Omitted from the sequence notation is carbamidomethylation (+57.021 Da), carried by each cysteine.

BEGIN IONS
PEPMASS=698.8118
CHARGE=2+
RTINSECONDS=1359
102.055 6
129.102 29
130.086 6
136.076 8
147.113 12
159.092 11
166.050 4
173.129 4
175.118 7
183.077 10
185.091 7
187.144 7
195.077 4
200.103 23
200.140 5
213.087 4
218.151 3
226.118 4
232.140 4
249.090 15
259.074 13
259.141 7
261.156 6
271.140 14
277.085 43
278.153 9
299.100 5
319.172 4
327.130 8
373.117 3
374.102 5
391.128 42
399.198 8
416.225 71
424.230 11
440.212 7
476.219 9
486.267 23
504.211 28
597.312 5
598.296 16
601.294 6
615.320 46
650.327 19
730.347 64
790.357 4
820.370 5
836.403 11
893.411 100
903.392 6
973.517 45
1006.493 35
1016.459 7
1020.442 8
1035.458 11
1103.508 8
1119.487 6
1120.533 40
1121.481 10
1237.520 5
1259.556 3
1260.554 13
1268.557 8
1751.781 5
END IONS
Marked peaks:
y(1): 175.118
y(2): 232.140
y(3): 319.172
y(4): 416.225
y(6): 615.320
y(7): 730.347
y(8): 893.411
y(9): 1006.493
y(10): 1120.533
b(2): 277.085
b(3): 391.128
b(4): 504.211
y(4)-NH3: 399.198
y(6)-H2O: 597.312
y(6)-NH3: 598.296
y(10)-NH3: 1103.508
b(2)-CH4SO: 213.087
b(2)-H2O: 259.074
b(3)-CH4SO: 327.130
b(3)-H2O: 373.117
b(3)-NH3: 374.102
b(4)-CH4SO: 440.212
a(2): 249.090
a(4): 476.219
internal PS: 185.091
internal QA: 200.103
Imm-E: 102.055
Imm-Y: 136.076
Top candidate: M(ox)ENLYDQAPSGR (prob. 0.99)
Modifications: oxidation on M1 | Molecular formula: C57H89N17O22S | Mass error: +0.1 ppm | Intensity explained: 65% | Bonds covered: 9 of 11 | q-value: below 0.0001 | Protein match: Ureidoglycolate hydrolase (SMACR_06275, A0A8S8ZWN3) | Position in protein: 75-86 | Neutral mass: 1395.609 Da

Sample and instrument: This one is from Sordaria macrospora. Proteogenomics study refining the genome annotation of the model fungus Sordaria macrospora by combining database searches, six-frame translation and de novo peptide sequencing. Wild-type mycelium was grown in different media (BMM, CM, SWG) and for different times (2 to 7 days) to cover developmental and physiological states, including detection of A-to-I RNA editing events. Conditions of this sample: strain: R19027 (wild type); genotype: wild type; genome: PRJNA391581; material: mycelium; time: 7 days; medium: BMM liquid medium; method: trypsin digestion, pH 8. Protease used: trypsin.